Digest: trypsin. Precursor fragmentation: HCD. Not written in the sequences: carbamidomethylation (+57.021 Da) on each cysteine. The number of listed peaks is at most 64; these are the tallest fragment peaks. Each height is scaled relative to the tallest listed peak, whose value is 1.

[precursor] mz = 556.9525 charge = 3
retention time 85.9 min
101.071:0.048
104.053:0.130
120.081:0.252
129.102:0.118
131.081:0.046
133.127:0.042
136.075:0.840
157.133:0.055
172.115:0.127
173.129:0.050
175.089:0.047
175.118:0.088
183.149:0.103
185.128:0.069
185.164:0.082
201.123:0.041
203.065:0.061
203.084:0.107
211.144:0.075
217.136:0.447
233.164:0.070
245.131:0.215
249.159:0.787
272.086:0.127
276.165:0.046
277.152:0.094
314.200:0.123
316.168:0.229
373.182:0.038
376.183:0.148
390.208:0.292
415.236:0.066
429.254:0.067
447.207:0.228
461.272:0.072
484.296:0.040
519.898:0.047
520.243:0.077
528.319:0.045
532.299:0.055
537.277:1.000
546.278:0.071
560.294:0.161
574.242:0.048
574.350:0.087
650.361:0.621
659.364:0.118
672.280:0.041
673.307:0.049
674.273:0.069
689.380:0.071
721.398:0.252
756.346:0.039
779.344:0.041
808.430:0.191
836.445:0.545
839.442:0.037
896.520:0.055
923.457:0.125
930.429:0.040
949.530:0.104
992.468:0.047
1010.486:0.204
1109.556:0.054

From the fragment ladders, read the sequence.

For the precursor at m/z 556.9525 in charge state 3+, the neutral mass is 1667.836 Da.

y ions read from the C-terminal end; the starting point is water plus a proton (19.018):
y1 175.118: +156.100 = R
y2 276.165: +101.047 = T
y3 390.208: +114.043 = N
y4 537.277: +147.069 = F
y5 650.361: +113.084 = L/I
y6 721.398: +71.037 = A
y7 808.430: +87.032 = S
y8 923.457: +115.027 = D
y9 1010.486: +87.029 = S
y10 1109.556: +99.070 = V
From: last y ion; to: whole peptide (MH+); difference: 559.29 = unidentified residues

b series (read from the N-terminus; start 1.007, a proton):
b2 245.131: +244.124 = possibly F + P, or L/I + M (order not shown)
b4 447.207: +202.076 = possibly A + M, or D + S, or T + T (order not shown)
b5 560.294: +113.087 = L/I
b6 659.364: +99.070 = V

These singly charged ions give only part of the sequence: [244.124][202.076]LVSDSALFNTR. Read L as L or I.

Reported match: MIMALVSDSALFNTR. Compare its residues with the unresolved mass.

The gap of 244.124 is MI, calculated 244.125.
The gap of 202.076 is MA, calculated 202.078.
The whole peptide comes to 1667.837 Da, against 1667.836 measured.

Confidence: 99%
Annotated peaks:
- immonium M, 104.053
- immonium F, 120.081
- internal-AL-CO, 157.133
- internal-MA-CO, 175.089
- y1, 175.118
- internal-AL, 185.128
- internal-SD, 203.065
- internal-MA, 203.084
- a2, 217.136
- b2, 245.131
- y2, 276.165
- internal-IMA, 316.168
- y3-NH3, 373.182
- y3, 390.208
- internal-MALV, 415.236
- internal-IMAL, 429.254
- b4, 447.207
- a5, 532.299
- y4, 537.277
- y10-H2O²⁺, 546.278
- b5, 560.294
- y5, 650.361
- b6, 659.364
- y6, 721.398
- y7, 808.430
- y8, 923.457
- y9-H2O, 992.468
- y9, 1010.486
- y10, 1109.556